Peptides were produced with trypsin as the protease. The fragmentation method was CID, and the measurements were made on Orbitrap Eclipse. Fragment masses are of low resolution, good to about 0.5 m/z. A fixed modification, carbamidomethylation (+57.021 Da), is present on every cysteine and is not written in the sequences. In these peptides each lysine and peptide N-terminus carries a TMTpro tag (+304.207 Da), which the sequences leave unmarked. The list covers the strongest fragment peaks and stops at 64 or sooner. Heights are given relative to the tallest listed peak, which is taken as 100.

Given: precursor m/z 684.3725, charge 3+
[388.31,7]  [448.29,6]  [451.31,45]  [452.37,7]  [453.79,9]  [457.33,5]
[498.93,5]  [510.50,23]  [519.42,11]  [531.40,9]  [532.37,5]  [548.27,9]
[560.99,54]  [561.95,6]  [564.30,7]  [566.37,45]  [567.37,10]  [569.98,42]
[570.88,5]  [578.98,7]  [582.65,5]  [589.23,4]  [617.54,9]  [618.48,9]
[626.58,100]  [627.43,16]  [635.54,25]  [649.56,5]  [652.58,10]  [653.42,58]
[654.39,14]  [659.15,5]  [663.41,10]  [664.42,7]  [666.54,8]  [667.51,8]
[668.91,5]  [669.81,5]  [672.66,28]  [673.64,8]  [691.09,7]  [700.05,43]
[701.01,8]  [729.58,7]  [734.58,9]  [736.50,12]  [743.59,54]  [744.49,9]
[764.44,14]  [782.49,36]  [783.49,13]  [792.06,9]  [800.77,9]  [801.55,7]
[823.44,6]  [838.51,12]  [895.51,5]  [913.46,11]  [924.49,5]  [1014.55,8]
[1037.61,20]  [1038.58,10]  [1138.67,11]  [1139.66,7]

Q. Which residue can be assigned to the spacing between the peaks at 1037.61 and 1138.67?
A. The distance between the peaks is 101.06, which fits the residue mass of threonine (T), 101.05.

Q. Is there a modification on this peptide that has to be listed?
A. The answer is no.

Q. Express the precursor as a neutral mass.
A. Subtract 1.00728 from the m/z and multiply the result by 3: 2050.096 Da.

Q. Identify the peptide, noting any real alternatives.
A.
1) NIGFSTLTMESDK | 99%

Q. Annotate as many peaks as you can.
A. 451.31 -> y1+ +K, 566.37 -> y2+ +D, 653.42 -> y3+ +S, 782.49 -> y4+ +E, 913.46 -> y5+ +M, 457.33 -> y5++, 1014.55 -> y6+ +T, 564.30 -> y7++ +L, 532.37 -> b2+ +NI, 736.50 -> b4+ +GF, 823.44 -> b5+ +S, 924.49 -> b6+ +T, 1037.61 -> b7+ +L, 519.42 -> b7++, 1138.67 -> b8+ +T, 569.98 -> b8++, 635.54 -> b9++ +M, 700.05 -> b10++ +E, 743.59 -> b11++ +S, 548.27 -> y2-H2O+, 764.44 -> y4-H2O+, 895.51 -> y5-H2O+, 453.79 -> b6-H2O++, 510.50 -> b7-H2O++, 560.99 -> b8-H2O++, 626.58 -> b9-H2O++, 734.58 -> b11-H2O++, 792.06 -> b12-H2O++, 452.37 -> y1+ isotope, 567.37 -> y2+ isotope, 654.39 -> y3+ isotope, 783.49 -> y4+ isotope, 1038.58 -> b7+ isotope, 1139.66 -> b8+ isotope